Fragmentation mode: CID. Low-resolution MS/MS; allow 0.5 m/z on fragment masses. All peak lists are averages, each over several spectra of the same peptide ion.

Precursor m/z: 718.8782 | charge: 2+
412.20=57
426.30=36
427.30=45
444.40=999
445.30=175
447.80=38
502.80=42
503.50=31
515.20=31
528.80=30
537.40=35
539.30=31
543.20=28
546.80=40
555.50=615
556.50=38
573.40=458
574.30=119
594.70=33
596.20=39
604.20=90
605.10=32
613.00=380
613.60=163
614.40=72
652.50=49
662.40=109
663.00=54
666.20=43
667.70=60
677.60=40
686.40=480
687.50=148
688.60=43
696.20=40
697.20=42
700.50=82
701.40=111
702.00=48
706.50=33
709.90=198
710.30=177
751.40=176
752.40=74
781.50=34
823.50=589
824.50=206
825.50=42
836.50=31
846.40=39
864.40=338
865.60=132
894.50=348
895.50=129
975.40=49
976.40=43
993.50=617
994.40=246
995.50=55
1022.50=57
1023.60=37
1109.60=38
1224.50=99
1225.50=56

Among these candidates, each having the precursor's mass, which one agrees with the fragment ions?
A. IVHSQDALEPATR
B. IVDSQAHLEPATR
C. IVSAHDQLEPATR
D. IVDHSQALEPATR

B; IVDSQAHLEPATR.

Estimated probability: 99%
Peak assignments: y7++ = 412.20 | y4-H2O = 426.30 | y4-NH3 = 427.30 | y4 = 444.40 | y4 M+1 = 445.30 | y8++ = 447.80 | b5 = 543.20 | y10++ = 555.50 | y5 = 573.40 | y5 M+1 = 574.30 | y11++ = 613.00 | y12++ = 662.40 | y6 = 686.40 | y6 M+1 = 687.50 | p-H2O++ = 709.90 | b7 = 751.40 | b7 M+1 = 752.40 | y7 = 823.50 | y7 M+1 = 824.50 | a8 = 836.50 | b8-H2O = 846.40 | b8 = 864.40 | b8 M+1 = 865.60 | y8 = 894.50 | y8 M+1 = 895.50 | b9 = 993.50 | b9 M+1 = 994.40 | y9 = 1022.50 | y9 M+1 = 1023.60 | y10 = 1109.60 | y11 = 1224.50 | y11 M+1 = 1225.50